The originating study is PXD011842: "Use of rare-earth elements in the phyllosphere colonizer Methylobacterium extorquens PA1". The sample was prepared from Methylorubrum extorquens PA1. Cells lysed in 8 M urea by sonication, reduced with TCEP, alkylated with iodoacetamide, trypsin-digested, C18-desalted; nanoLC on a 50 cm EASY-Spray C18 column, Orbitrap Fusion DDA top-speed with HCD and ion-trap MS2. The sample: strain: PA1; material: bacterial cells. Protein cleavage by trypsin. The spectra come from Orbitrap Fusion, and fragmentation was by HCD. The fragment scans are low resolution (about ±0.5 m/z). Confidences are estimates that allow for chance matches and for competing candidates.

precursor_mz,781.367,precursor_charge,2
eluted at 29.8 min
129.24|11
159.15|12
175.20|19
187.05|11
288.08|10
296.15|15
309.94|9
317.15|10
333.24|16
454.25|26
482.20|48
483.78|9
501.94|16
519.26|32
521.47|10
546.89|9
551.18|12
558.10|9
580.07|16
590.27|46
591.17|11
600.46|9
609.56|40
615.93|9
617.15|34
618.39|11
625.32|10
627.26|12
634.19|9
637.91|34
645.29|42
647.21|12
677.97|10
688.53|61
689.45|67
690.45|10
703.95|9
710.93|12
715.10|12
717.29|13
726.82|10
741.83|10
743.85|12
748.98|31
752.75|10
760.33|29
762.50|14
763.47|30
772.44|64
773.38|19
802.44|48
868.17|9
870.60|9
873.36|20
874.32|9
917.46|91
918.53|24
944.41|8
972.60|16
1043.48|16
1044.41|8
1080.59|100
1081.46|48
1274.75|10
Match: GETGHYDIVAGESAR (prob. 0.99)
PTMs: none
Calculated monoisotopic mass: 1560.7168 Da
Intensity explained: 71%
Cleavages seen: 11 of 14
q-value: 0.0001
Residues whose order the peaks leave open: G1-E2, G11-E12, S13-A14
Fragment matches: 159.15 is a2+; 175.20 is y1+; 187.05 is b2+; 288.08 is b3+; 317.15 is a4+; 333.24 is y3+; 454.25 is a5+; 482.20 is b5+; 519.26 is y5+; 590.27 is y6+; 591.17 is y6+ isotope; 609.56 is y11++; 627.26 is b6-H2O+; 637.91 is y12++; 645.29 is b6+; 688.53 is y13++; 689.45 is y7+; 690.45 is y7+ isotope; 760.33 is b7+; 772.44 is p-H2O++; 802.44 is y8+; 873.36 is b8+; 874.32 is b8+ isotope; 917.46 is y9+; 918.53 is y9+ isotope; 944.41 is a9+; 972.60 is b9+; 1043.48 is b10+; 1044.41 is b10+ isotope; 1080.59 is y10+; 1081.46 is y10+ isotope; 1274.75 is y12+